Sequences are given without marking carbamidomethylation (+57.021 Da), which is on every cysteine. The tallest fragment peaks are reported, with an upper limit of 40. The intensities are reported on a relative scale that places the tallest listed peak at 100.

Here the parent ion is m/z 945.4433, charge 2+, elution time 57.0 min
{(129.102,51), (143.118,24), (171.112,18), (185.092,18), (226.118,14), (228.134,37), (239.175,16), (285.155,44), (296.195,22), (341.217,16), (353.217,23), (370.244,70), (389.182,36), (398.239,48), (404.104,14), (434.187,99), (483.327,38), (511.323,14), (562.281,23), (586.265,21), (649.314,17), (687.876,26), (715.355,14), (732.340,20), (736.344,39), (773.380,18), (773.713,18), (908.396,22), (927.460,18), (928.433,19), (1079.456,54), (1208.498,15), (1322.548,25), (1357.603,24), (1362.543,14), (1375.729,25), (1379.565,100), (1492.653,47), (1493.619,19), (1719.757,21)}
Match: GIGGLLGNEGNGDSSKPSSGS [secure, 99%]
Chemical formula: C75H124N24O33 | Mass error: -2.2 ppm | Explained intensity: 65% | Bonds covered: 13 of 20 | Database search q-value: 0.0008 | Precursor neutral mass: 1888.872 Da | Order not shown by the fragments: G1-I2, G10-N11, G12-D13, P17-S21
Peak identities: a2 (143.118); b2 (171.112); int PS (185.092); b3 (228.134); b4 (285.155); int IGGL (341.217); a5 (370.244); b5 (398.239); y5 (434.187); a6 (483.327); b6 (511.323); y6 (562.281); y7 (649.314); y8 (736.344); y10 (908.396); y12 (1079.456); y13 (1208.498); y14 (1322.548); y15-NH3 (1362.543); y15 (1379.565); y16 (1492.653)

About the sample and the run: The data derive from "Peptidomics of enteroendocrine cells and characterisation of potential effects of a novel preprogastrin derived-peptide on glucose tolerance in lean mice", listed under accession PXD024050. In terms of species, the sample is from Mus musculus. These peptides were analyzed without prior protease digestion. The mass spectrometer used for acquisition was Q Exactive.